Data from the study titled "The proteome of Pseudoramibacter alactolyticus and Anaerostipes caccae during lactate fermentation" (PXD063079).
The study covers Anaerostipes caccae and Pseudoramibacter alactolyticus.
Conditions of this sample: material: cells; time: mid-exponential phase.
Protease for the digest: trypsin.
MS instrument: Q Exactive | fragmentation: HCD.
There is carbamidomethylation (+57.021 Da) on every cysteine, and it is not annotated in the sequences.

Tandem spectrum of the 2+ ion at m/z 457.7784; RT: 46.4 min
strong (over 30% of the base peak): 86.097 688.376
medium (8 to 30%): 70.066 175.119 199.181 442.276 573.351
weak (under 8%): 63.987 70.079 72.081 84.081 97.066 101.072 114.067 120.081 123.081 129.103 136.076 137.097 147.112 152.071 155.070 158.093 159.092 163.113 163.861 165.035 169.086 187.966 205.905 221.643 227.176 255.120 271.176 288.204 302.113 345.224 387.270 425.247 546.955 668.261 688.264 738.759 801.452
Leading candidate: LLDWVLR [very high, 99%]
Mods: none
Calculated monoisotopic mass: 913.5385 Da
Explained intensity: 68%
Cleavages seen: 6 of 6
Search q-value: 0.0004
From protein: Selenate reductase, YgfK subunit (ANACAC_03781, B0MJG9)
Location: 13-19
Species: Anaerostipes caccae
Observed mass: 913.542 Da
Annotation: immonium V (72.081), immonium L/I (86.097), y1-NH3 (158.093), immonium W (159.092), y1 (175.119), a2 (199.181), b2 (227.176), y2-NH3 (271.176), y2 (288.204), internal DW (302.113), y3 (387.270), y4 (573.351), y5 (688.376), y6 (801.452)